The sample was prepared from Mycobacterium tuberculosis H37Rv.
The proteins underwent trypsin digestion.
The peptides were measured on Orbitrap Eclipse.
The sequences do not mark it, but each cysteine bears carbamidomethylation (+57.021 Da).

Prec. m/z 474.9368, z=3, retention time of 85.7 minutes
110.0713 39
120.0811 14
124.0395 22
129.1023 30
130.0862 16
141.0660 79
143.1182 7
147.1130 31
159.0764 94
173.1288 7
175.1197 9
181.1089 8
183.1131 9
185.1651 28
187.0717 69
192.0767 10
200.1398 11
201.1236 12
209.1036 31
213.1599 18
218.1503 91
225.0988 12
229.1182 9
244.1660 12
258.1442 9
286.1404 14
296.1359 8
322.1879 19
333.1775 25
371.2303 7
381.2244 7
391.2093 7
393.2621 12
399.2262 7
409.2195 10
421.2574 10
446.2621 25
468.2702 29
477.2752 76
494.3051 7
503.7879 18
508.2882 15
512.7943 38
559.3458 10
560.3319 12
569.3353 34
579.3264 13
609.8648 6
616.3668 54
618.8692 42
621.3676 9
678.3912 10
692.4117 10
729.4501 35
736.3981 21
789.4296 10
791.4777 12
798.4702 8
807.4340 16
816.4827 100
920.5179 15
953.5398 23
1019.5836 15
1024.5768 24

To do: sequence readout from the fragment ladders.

With m/z 474.9368 and charge 3+, the precursor has a neutral mass of 1421.789 Da.

The y ions, taken from the C-terminus, build up from water plus a proton (19.018):
y1 147.1130: +128.0952 = K
y2 218.1503: +71.0373 = A
y3 333.1775: +115.0272 = D
y4 446.2621: +113.0846 = L/I
y5 559.3458: +113.0837 = L/I
y6 616.3668: +57.0210 = G
y7 729.4501: +113.0833 = L/I
y8 816.4827: +87.0326 = S
y9 953.5398: +137.0571 = H
y10 1024.5768: +71.0370 = A
From the final y ion to the full peptide (MH+): 398.22 = residues not identified by this step

b series (read from the N-terminus; start 1.007, a proton):
b ion 187.0717: +186.0644 = a gap consistent with W, or A + D, or E + G
b ion 286.1404: +99.0687 = V
b ion 399.2262: +113.0858 = L/I
b ion 807.4340: +408.2078 = residues not identified by this step

Sequence with mass gaps: {186.0644}VLAHSLGLLDAK. Any L could be I.

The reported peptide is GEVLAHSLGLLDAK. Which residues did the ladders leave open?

The gap of 186.0644 is GE, calculated 186.064.
Peptide mass: 1421.788 Da (calculated).

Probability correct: 99%
What each peak is: imm(H) 110.07 | y1-H2O 129.10 | y1-NH3 130.09 | y1 147.11 | a2 159.08 | int. AH-CO 181.11 | int. VL-CO 185.17 | b2 187.07 | y2-H2O 200.14 | y2-NH3 201.12 | int. AH 209.10 | int. VL 213.16 | y2 218.15 | int. HS 225.10 | int. EV 229.12 | a3 258.14 | b3 286.14 | int. AHS 296.14 | int. LAH 322.19 | y3 333.18 | a4 371.23 | b4 399.23 | int. LAHS 409.22 | int. VLAH 421.26 | y4 446.26 | y9-H2O++ 468.27 | y9++ 477.28 | y10-H2O++ 503.79 | y10++ 512.79 | y5 559.35 | y11-H2O++ 560.33 | y11++ 569.34 | y12-H2O++ 609.86 | y6 616.37 | y12++ 618.87 | y7 729.45 | b8-H2O 789.43 | y8-H2O 798.47 | b8 807.43 | y8 816.48 | y9 953.54 | y10 1024.58